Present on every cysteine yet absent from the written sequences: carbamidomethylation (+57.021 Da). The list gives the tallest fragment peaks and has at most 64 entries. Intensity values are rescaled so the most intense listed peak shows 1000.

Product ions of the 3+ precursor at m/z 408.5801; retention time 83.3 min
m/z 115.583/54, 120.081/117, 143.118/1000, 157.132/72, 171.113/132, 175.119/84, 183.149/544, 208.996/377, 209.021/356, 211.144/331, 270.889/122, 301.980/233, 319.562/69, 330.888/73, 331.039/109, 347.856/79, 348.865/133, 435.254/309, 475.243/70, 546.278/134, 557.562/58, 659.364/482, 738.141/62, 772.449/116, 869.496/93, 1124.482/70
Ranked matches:
1. GILAPILAYHR 99%
Mods: none
Chemical formula: C58H94N16O13
Calculated monoisotopic mass: 1222.7186 Da
Error: -0.1 ppm
Backbone bonds with an ion: 7 of 10
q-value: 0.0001
Residues whose order the peaks leave open: G1-I2, L3-A4, Y9-H10
Peak annotations: 143.118 a2, 171.113 b2, 175.119 y1, 183.149 int PI-CO, 211.144 int PI, 435.254 y7 2+, 475.243 y3, 546.278 y4, 659.364 y5, 772.449 y6, 869.496 y7

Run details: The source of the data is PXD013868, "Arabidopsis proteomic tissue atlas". Derived from Arabidopsis thaliana. Sample details: strain: Columbia-0; genotype: wild type. Digestion enzyme: trypsin. Fragmentation was carried out by HCD, with Q Exactive HF as the instrument.